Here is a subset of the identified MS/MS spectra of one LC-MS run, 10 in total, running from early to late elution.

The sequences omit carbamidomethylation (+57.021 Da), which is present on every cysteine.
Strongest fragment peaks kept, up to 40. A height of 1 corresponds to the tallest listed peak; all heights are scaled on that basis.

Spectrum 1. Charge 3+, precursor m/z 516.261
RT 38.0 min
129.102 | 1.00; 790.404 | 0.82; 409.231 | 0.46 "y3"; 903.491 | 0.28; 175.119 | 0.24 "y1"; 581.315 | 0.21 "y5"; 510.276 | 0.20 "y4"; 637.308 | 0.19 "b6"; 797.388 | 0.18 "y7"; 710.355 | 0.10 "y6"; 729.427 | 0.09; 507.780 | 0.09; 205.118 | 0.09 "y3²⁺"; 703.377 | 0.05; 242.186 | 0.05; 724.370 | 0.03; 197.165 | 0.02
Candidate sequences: {"VNSHAQISEATPHR": "very high"}
Source protein: Flagellar secretion chaperone FliS (fliS, Q88ES8)
Position in protein: 13-26
Precursor neutral mass: 1545.761 Da

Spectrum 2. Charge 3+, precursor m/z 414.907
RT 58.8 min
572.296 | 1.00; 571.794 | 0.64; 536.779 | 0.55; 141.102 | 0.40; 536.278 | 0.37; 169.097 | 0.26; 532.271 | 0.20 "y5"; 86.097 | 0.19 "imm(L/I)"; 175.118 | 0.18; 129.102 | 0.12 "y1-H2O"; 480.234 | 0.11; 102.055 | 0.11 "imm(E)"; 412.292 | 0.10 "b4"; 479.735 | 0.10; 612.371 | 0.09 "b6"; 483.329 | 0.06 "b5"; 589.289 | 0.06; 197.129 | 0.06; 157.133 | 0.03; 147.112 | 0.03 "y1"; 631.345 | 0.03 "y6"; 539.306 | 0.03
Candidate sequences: {"KAIVAEVNEAAK": "high"}
Source protein: Large ribosomal subunit protein uL10 (rplJ, Q88QP3)
Position in protein: 9-20
Precursor neutral mass: 1241.699 Da

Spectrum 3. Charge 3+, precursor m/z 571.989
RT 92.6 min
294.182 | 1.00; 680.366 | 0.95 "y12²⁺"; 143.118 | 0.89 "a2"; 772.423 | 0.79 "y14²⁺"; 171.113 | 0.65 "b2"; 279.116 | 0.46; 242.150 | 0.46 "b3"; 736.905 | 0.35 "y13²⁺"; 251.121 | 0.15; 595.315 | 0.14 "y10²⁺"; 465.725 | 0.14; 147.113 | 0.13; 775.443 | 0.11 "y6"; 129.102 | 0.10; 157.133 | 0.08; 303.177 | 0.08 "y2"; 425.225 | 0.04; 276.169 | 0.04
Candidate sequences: {"AVALGIEDAVSKKEQR": "high"}
Source protein: Peptidyl-prolyl cis-trans isomerase (fklB-II, Q88M60)
Position in protein: 60-75
Precursor neutral mass: 1712.945 Da

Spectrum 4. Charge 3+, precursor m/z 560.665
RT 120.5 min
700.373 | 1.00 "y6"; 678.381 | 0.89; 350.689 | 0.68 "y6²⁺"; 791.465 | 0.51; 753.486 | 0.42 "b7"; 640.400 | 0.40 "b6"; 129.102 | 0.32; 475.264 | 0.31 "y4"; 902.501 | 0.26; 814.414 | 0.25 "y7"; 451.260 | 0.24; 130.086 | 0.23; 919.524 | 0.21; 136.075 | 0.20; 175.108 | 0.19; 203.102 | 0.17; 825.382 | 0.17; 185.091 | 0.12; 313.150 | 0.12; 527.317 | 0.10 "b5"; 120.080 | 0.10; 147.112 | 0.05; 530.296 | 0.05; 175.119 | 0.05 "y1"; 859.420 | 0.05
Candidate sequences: {"KVAEVILLNPQQATR": "very high"}
Source protein: HTH-type transcriptional regulator HexR (hexR, Q88P32)
Position in protein: 21-35
Precursor neutral mass: 1678.973 Da

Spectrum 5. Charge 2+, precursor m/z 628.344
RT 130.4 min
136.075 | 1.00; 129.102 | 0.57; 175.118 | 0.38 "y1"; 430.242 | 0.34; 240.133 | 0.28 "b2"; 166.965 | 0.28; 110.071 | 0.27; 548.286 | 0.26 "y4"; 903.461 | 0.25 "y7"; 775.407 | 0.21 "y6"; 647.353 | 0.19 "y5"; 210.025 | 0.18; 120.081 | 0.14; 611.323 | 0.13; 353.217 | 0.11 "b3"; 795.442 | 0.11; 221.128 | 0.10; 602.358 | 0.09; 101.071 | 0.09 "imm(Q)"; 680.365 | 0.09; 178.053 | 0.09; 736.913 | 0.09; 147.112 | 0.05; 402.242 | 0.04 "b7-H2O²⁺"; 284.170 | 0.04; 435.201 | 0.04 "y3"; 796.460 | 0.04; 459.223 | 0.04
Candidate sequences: {"[-17.0265]-QKIQQVLMER": "very high"}
Source protein: NAD-specific glutamate dehydrogenase (gdhB, Q88L55)
Position in protein: 436-445
Precursor neutral mass: 1254.673 Da

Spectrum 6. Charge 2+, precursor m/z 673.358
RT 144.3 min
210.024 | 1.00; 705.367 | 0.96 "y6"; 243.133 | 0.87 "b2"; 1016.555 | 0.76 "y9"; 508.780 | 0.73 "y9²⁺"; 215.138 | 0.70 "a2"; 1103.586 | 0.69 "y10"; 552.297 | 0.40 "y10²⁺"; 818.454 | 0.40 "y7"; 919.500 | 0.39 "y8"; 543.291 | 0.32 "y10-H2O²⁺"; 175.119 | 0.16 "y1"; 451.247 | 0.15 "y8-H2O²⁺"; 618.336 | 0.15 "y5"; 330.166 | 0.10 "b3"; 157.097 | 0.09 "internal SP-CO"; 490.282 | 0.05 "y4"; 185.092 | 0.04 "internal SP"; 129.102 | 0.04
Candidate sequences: {"LESPTLSQALMR": "very high"}
Source protein: phosphomannomutase (cpsG, Q88LZ9)
Position in protein: 52-63
Precursor neutral mass: 1344.701 Da

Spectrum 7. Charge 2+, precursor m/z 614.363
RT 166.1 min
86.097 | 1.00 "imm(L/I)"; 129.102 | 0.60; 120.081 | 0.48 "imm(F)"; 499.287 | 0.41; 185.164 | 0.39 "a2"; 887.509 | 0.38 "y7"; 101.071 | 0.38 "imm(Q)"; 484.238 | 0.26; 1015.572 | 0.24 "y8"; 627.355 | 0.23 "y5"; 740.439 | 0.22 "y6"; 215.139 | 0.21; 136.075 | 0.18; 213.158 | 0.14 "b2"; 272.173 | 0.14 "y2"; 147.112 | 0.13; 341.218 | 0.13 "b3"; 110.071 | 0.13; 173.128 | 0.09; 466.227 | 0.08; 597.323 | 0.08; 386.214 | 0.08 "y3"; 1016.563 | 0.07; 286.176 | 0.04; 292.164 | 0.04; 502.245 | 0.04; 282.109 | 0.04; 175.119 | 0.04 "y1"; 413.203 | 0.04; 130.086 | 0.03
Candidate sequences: {"LVQFLQLNPR": "very high"}
Source protein: OmpA family protein (PP_4198, Q88FA0)
Position in protein: 177-186
Precursor neutral mass: 1226.711 Da

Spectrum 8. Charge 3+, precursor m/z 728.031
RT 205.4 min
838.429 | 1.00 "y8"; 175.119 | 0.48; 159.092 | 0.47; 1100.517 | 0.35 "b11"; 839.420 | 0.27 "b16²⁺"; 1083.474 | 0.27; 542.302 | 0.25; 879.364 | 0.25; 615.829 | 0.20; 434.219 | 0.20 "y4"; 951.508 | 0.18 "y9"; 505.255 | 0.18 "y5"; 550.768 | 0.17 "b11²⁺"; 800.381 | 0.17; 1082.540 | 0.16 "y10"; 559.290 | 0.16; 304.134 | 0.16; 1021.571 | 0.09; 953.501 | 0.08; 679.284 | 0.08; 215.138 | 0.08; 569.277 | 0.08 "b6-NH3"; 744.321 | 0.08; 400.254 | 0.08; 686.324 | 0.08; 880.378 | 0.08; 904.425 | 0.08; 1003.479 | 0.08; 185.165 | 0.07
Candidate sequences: {"GAGMIRPNMATMLGYIATDAK": "high"}
Source protein: Arginine biosynthesis bifunctional protein ArgJ (argJ, P59612)
Position in protein: 179-199
Precursor neutral mass: 2181.071 Da

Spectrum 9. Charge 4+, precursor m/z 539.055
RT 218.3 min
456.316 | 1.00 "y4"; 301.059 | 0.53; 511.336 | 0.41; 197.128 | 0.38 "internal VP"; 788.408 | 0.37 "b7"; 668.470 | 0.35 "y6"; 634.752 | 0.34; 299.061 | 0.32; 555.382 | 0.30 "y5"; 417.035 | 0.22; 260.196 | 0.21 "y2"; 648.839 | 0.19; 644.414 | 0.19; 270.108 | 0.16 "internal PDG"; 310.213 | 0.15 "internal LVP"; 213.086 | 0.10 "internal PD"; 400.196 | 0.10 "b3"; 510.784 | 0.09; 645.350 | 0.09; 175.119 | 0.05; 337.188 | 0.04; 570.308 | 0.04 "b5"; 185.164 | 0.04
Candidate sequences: {"YVHIGFAVDTPDGLLVPVIK": "high"}
Source protein: Acetyltransferase component of pyruvate dehydrogenase complex (aceF, Q88QZ6)
Position in protein: 409-428
Precursor neutral mass: 2152.191 Da

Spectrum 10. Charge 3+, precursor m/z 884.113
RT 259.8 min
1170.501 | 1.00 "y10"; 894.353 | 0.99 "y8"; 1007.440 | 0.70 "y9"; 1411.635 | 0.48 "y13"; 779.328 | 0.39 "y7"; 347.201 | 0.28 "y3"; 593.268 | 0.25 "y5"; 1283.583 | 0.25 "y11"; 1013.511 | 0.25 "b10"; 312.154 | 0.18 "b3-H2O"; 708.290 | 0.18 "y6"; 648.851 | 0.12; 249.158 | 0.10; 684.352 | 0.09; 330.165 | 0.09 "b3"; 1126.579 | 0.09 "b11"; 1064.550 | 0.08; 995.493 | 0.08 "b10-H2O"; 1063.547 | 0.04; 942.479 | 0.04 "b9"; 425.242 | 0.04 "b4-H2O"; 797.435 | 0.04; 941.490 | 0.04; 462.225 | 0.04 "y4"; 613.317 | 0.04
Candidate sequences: {"ESILADALEALIGAIYLDADMDTAR": "very high"}
Source protein: Ribonuclease 3 (rnc, Q88MY5)
Position in protein: 108-132
Precursor neutral mass: 2649.317 Da

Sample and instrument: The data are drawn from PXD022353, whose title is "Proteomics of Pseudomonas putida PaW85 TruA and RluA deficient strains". The analysed material came from Pseudomonas putida KT2440. Sample conditions: strain: PaW85 (KT2440 isogenic); material: whole cells; genotype: rluA deletion; medium: M9 glucose + casamino acids; time: mid-log phase. Enzyme used for proteolysis: trypsin. Instrument = LTQ Orbitrap XL.